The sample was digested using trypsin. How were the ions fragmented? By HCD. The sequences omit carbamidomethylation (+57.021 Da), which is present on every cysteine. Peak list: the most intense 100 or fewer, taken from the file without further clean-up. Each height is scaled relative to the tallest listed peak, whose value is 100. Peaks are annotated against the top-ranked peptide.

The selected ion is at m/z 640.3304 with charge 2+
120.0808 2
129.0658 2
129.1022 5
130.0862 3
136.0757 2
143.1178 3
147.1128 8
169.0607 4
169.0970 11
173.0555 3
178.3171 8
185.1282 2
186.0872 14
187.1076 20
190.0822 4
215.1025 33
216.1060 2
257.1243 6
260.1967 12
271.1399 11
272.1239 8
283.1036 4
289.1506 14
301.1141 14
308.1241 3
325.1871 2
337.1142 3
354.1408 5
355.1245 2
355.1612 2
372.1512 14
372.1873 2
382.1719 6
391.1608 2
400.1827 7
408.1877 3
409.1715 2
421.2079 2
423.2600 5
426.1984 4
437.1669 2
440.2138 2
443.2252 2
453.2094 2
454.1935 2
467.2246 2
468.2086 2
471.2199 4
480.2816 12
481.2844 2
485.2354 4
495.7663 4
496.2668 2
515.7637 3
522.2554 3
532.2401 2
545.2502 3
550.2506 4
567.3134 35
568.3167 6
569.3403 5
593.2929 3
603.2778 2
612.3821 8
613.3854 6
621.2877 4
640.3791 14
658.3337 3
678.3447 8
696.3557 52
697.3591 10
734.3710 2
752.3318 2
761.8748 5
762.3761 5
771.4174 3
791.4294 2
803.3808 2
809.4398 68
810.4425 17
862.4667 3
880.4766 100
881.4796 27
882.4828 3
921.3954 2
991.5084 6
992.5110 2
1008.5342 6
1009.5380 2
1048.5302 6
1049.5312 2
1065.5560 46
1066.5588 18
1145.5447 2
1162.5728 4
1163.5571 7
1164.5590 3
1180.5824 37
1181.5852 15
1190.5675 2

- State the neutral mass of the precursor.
  The calculation (m/z − 1.00728) × 2 returns 1278.646 Da.

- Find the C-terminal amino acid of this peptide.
  Residue: lysine (K).

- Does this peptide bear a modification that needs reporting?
  None to report.

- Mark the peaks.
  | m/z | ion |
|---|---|
| 129.1022 | y1-H2O |
| 130.0862 | y1-NH3 |
| 136.0757 | imm. Y |
| 147.1128 | y1 |
| 173.0555 | DG internal |
| 185.1282 | AL internal |
| 186.0872 | GQ internal |
| 187.1076 | a2 |
| 215.1025 | b2 |
| 216.1060 | b2 isotope |
| 257.1243 | GQA internal |
| 260.1967 | y2 |
| 272.1239 | b3 |
| 301.1141 | DGQ internal |
| 308.1241 | SGY internal |
| 372.1512 | DGQA internal |
| 372.1873 | a4 |
| 382.1719 | b4-H2O |
| 400.1827 | b4 |
| 421.2079 | SGYL internal |
| 423.2600 | y3 |
| 437.1669 | ESGY internal |
| 443.2252 | a5 |
| 453.2094 | b5-H2O |
| 454.1935 | b5-NH3 |
| 471.2199 | b5 |
| 480.2816 | y4 |
| 481.2844 | y4 isotope |
| 495.7663 | y9-H2O^2 |
| 496.2668 | y9-H2O^2 isotope |
| 567.3134 | y5 |
| 568.3167 | y5 isotope |
| 678.3447 | y6-H2O |
| 696.3557 | y6 |
| 697.3591 | y6 isotope |
| 791.4294 | y7-H2O |
| 809.4398 | y7 |
| 810.4425 | y7 isotope |
| 862.4667 | y8-H2O |
| 880.4766 | y8 |
| 881.4796 | y8 isotope |
| 882.4828 | y8 2nd isotope |
| 991.5084 | y9-NH3 |
| 992.5110 | y9-NH3 isotope |
| 1008.5342 | y9 |
| 1009.5380 | y9 isotope |
| 1048.5302 | y10-NH3 |
| 1049.5312 | y10-NH3 isotope |
| 1065.5560 | y10 |
| 1066.5588 | y10 isotope |
| 1162.5728 | y11-H2O |
| 1163.5571 | y11-NH3 |
| 1164.5590 | y11-NH3 isotope |
| 1180.5824 | y11 |
| 1181.5852 | y11 isotope |

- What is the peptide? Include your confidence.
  {"VDGQALESGYLK": "99%"}

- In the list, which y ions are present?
  y1, y2, y3, y4, y5, y6, y7, y8, y9, y10 and y11.